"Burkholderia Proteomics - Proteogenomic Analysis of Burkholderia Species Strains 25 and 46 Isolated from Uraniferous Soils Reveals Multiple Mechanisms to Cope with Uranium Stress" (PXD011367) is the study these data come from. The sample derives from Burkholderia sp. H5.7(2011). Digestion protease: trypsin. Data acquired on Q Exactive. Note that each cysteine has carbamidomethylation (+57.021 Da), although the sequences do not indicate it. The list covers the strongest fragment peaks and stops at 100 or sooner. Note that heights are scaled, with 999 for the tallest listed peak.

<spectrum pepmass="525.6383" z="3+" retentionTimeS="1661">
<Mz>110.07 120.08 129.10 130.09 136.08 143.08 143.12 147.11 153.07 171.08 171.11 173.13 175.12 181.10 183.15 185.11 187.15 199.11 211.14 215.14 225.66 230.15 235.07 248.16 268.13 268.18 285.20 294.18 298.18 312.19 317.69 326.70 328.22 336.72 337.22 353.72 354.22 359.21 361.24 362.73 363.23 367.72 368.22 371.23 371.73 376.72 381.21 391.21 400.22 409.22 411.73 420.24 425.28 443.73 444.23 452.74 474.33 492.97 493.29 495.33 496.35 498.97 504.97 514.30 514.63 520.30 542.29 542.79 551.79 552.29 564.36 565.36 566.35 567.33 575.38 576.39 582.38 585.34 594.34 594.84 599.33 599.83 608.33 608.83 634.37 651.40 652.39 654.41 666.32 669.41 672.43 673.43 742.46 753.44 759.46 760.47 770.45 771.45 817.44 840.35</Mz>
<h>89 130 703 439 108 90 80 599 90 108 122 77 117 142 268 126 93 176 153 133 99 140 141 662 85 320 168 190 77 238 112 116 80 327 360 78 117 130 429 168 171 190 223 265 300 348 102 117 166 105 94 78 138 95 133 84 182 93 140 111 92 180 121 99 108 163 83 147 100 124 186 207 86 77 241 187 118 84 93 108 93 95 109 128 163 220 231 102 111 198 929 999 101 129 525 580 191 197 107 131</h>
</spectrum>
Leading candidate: KRPLSSM[Oxidation]SPTILTK
Conf.: near certain, 99%
Chemical formula: C68H123N19O21S; Monoisotopic mass: 1573.8862 Da; Mass error: +4.4 ppm; Backbone bonds with an ion: 10 of 13; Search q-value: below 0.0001; Protein match: Glutathione hydrolase proenzyme (WM16_04820, A0A108CTG5); Position in protein: 449-462
Assignments: y1 = 147.11; y2 = 248.16; y3 = 361.24; y4 = 474.33; y5 = 575.38; y6 = 672.43; y6(2+) = 336.72; y7 = 759.46; b2 = 285.20; b5 = 582.38; b6 = 669.41; y1-H2O = 129.10; y1-NH3 = 130.09; y2-H2O = 230.15; y6-H2O = 654.41; y7-H2O(2+) = 371.23; b2-NH3 = 268.18; b5-H2O = 564.36; b6-H2O = 651.40; b8-NH3(2+) = 443.73; b10-H2O(2+) = 542.29; b11-NH3(2+) = 599.33; internal-PTI-H2O = 294.18; internal-PLS = 298.18; internal-PTI = 312.19; internal-PTIL = 425.28; b11-NH3(2+) 13C = 599.83